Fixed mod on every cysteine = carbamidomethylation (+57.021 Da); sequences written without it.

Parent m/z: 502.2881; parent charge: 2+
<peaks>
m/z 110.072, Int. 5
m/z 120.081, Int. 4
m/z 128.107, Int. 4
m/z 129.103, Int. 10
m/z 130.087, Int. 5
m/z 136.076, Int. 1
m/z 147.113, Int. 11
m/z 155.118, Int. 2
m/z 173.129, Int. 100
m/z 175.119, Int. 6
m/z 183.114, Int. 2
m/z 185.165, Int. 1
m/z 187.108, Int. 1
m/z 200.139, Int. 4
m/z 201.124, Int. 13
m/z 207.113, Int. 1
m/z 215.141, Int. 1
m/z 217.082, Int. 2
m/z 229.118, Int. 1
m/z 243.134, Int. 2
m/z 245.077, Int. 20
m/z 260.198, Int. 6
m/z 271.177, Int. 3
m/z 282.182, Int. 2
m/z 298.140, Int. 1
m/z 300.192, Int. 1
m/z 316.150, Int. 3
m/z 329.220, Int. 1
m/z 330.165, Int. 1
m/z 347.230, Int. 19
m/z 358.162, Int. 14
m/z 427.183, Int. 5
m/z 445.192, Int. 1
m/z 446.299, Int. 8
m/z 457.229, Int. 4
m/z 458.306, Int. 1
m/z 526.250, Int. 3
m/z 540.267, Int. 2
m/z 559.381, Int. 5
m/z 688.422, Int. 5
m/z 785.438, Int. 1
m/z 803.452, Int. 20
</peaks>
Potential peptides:
#1 SLDELVSLK (secure, 99%)
Molecular formula: C44H78N10O16
Calculated mass: 1002.5597 Da
Precursor mass error: +1.9 ppm
Share of listed intensity explained: 88%
Backbone bonds with an ion: 7 of 8
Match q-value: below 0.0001
Species: Neurospora crassa
Order taken from the database: S1-L2
Annotated peaks:
a2: 173.129
y7: 803.452
internal-DE: 245.077
y3: 347.230
internal-LDE: 358.162
b2: 201.124
y1: 147.113
y1-H2O: 129.103
y4: 446.299
y2: 260.198
y6: 688.422
b4-H2O: 427.183
y1-NH3: 130.087
y5: 559.381
internal-DELV: 457.229
b3: 316.150
internal-EL: 243.134
b5-H2O: 540.267
internal-DE-CO: 217.082
b2-H2O: 183.114
internal-LVS-H2O: 282.182
internal-LD: 229.118
internal-VS: 187.108
internal-LVS: 300.192
y3-H2O: 329.220
b4: 445.192
y7-H2O: 785.438
b3-H2O: 298.140
y4-NH3²⁺: 215.141

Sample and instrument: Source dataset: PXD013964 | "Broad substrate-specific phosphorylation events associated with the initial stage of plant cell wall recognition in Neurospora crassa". This one is from Neurospora crassa. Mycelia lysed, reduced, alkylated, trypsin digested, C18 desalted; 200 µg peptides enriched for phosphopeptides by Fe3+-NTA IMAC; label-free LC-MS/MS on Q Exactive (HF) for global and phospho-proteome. Conditions of this sample: strain: FGSC 2489; genotype: wild type; medium: Vogel's salts, pre-grown on 2% sucrose; treatment: D-xylose; dose: 2 mM; time: 2 minute. Protease for the digest: trypsin.